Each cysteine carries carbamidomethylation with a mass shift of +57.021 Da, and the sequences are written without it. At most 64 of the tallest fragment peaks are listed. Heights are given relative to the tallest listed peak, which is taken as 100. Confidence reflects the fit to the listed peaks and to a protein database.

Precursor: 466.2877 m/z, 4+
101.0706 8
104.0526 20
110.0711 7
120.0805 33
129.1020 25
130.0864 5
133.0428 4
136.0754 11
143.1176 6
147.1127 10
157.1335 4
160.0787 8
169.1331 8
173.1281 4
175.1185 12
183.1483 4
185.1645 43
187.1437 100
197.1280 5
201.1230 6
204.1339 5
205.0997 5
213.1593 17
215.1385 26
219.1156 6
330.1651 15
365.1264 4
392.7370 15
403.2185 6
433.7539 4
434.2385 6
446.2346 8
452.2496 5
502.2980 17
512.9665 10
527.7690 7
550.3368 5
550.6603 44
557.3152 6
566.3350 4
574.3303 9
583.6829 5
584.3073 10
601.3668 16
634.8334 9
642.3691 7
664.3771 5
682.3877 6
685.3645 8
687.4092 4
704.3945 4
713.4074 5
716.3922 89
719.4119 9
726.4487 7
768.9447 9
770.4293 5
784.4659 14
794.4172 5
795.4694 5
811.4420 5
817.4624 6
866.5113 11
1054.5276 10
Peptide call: LVLVSRPEIAPLKEAAR
Conf.: secure, 99%
Modifications: none
Chemical formula: C84H148N24O23
Calculated monoisotopic mass: 1861.1149 Da
Intensity explained: 26%
Cleavages seen: 9 of 16
Order not fixed by the main ion series: S5-A10, E14-A16
Marked peaks:
y1 175.12
y4 446.23
y5 574.33
y6 687.41
y7 784.47
y7(2+) 392.74
y13(2+) 719.41
y14(2+) 768.94
y14(3+) 512.97
y15(3+) 550.66
y16(3+) 583.68
b2 213.16
y16-NH3(2+) 866.51
a2 185.16
Likely co-fragmented peptide: TLDVVLDR [z=2] - b2 215.14, b3 330.17, y4 502.30, y5 601.37, y6 716.39

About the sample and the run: Proteolysis was carried out with trypsin. Spectra were acquired by HCD fragmentation; the instrument was Orbitrap Exploris 480.